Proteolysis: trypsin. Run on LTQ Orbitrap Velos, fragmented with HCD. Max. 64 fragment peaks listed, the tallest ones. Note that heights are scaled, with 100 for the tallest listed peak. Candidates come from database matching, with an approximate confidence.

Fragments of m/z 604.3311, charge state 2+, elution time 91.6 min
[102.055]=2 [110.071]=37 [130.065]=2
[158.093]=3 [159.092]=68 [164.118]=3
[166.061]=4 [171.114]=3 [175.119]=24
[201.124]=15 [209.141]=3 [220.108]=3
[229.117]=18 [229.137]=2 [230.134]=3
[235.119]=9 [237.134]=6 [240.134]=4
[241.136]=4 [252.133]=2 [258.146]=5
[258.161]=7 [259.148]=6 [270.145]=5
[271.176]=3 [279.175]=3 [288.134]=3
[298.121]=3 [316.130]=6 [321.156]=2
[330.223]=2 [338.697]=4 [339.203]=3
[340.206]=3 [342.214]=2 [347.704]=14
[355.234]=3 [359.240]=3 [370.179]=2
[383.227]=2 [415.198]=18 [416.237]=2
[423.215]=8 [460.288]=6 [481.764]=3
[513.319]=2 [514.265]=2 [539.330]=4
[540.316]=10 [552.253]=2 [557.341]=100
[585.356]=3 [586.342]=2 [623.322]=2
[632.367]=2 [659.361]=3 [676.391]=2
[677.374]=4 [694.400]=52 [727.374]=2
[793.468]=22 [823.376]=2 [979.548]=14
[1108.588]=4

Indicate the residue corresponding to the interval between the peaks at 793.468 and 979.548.
A gap of 186.080 fits tryptophan (W), residue mass 186.079.

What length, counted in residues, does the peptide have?
It contains 10 residues.

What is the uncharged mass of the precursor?
Take the m/z, subtract 1.00728, multiply what remains by 2, and you get 1206.648 Da.

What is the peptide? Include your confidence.
1. VEWVHPTAIR: 0.99

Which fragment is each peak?
immonium E 102.055
immonium H 110.071
y1-NH3 158.093
immonium W 159.092
y1 175.119
a2 201.124
VH-CO internal 209.141
b2 229.117
HP internal 235.119
VH internal 237.134
PTA-H2O internal 252.133
PTA internal 270.145
y2-NH3 271.176
y5^2+ 279.175
EW-CO internal 288.134
EW-H2O internal 298.121
EW internal 316.130
y6-H2O^2+ 338.697
y3-NH3 342.214
y6^2+ 347.704
y3 359.240
PTAI internal 383.227
b3 415.198
WVH internal 423.215
y4 460.288
y8-NH3^2+ 481.764
b4 514.265
y5-H2O 539.330
y5-NH3 540.316
EWVH internal 552.253
y5 557.341
y6-H2O 676.391
y6-NH3 677.374
y6 694.400
y7 793.468
y8 979.548
y9 1108.588

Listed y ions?
y1, y3, y4, y5, y6, y7, y8 and y9.